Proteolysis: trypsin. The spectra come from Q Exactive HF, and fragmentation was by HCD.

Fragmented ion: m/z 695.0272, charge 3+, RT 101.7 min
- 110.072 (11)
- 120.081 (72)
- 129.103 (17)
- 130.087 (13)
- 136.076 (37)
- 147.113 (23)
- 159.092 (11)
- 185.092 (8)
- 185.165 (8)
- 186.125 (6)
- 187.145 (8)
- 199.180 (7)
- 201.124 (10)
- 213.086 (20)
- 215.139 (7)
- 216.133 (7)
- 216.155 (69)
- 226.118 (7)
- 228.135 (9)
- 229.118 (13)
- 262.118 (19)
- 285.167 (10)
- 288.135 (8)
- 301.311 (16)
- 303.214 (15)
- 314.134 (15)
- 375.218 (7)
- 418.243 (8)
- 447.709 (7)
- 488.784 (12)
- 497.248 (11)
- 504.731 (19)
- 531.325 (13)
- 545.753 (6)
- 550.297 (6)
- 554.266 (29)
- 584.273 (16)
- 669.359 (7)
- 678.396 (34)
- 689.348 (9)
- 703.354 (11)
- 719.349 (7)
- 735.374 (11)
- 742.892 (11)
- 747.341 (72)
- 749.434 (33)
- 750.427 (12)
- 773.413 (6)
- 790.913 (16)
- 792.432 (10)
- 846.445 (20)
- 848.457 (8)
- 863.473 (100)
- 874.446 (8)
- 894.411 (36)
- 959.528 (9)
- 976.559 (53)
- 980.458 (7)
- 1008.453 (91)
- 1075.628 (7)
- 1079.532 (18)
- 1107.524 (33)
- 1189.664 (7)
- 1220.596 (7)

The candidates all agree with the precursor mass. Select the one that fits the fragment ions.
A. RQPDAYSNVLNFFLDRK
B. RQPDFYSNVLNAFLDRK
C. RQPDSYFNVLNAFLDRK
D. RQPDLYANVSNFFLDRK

The answer is RQPDSYFNVLNAFLDRK, option C.

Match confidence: high
Assigned peaks:
147.113,y1
303.214,y2
418.243,y3
531.325,y4
678.396,y5
749.434,y6
375.218,y6^2
863.473,y7
976.559,y8
488.784,y8^2
1075.628,y9
1189.664,y10
285.167,b2
497.248,b4
584.273,b5
747.341,b6
894.411,b7
447.709,b7^2
1008.453,b8
504.731,b8^2
1107.524,b9
554.266,b9^2
1220.596,b10
703.354,b12^2
129.103,y1-H2O
130.087,y1-NH3
846.445,y7-NH3
959.528,y8-NH3
545.753,b9-NH3^2
719.349,a6
980.458,a8
1079.532,a9
689.348,prec-NH3^3
185.092,int. PD-CO
201.124,int. LD-CO
213.086,int. PD
226.118,int. QP
228.135,int. LN
229.118,int. LD
262.118,int. FN
120.081,imm. F
136.076,imm. Y